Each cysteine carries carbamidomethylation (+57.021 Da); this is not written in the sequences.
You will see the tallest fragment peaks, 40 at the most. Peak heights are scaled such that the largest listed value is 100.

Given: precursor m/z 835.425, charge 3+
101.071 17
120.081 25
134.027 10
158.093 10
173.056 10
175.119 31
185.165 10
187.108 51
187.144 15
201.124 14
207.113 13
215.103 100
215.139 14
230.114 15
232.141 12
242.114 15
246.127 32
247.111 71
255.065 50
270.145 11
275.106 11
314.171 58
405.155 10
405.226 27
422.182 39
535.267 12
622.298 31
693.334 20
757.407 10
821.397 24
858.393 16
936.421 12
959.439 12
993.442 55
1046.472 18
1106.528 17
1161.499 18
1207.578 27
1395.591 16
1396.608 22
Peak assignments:
ion	m/z
y1	175.119
y3	422.182
y4	535.267
y5	622.298
y6	693.334
y7	821.397
y8	936.421
y9	993.442
y10	1106.528
y11	1207.578
b2	215.103
b3	314.171
b7	757.407
y1-NH3	158.093
y3-NH3	405.155
a2	187.108
internal-GD	173.056
internal-LT-CO	187.144
internal-SL	201.124
internal-LT	215.139
internal-TQ	230.114
internal-PGS	242.114
imm(Q)	101.071
Peptide matches: {"DVVLTQTPGSLSVTLGDQASISCR": "confident"}
Modifications: only the fixed ones | Share of listed intensity explained: 62% | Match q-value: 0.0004 | Protein: Ig-like domain-containing protein (Igkvl10, A0A8I6AK51) | Residues: 78-101 | Peptide ends: one end was not made by the enzyme

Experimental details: Biological source: Rattus norvegicus. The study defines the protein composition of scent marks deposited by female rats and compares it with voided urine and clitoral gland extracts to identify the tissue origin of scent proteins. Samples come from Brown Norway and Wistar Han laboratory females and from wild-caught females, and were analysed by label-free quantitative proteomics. Sample conditions: method: nanoLC-MS/MS, data-dependent acquisition, label-free. The peptides come from proteins digested with trypsin.